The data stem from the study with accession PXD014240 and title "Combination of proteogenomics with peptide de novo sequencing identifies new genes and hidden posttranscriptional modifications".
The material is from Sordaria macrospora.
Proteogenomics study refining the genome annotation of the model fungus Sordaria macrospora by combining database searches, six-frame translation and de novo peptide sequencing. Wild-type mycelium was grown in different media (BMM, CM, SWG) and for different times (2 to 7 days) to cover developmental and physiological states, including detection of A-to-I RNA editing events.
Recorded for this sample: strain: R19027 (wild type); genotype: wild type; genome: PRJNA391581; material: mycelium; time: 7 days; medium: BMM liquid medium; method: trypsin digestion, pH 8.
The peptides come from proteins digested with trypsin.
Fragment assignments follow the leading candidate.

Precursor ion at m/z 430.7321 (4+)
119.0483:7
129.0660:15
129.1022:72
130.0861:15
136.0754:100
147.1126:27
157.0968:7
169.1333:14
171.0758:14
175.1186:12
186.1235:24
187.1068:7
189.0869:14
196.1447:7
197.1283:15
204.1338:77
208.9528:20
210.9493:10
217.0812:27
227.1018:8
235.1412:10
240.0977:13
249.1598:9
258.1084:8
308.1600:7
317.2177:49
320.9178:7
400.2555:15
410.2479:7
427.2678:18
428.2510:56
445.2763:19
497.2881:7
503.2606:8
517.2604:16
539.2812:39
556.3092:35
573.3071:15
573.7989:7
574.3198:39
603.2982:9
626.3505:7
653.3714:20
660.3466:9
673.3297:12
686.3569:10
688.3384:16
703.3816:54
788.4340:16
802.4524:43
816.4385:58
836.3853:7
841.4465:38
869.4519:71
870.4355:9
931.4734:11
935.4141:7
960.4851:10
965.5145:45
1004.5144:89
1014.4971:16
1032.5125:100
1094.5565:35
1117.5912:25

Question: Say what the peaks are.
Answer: y_1 +R 175.1186; y_6 703.3816; y_7 +V 802.4524; y_8 +Y 965.5145; y_9 +E 1094.5565; b_2 +GK 186.1235; b_4 +IT 400.2555; b_5(2+) +P 249.1598; b_6 +E 626.3505; y_5-17(2+) 308.1600; y_6-17 686.3569; y_10-18(2+) 603.2982; imm. Y 136.0754

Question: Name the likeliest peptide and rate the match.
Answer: GKITPEEYVAETARR, probability 95%
Another precursor seems to contribute: TDKDGRPVYIEQLGK, charge 4, m/z 430.48; its peaks: y_1 147.1126; y_2 204.1338; b_2 217.0812; y_3 317.2177; y_4 445.2763; y_5 574.3198; b_6 673.3297; b_8 869.4519; b_9 1032.5125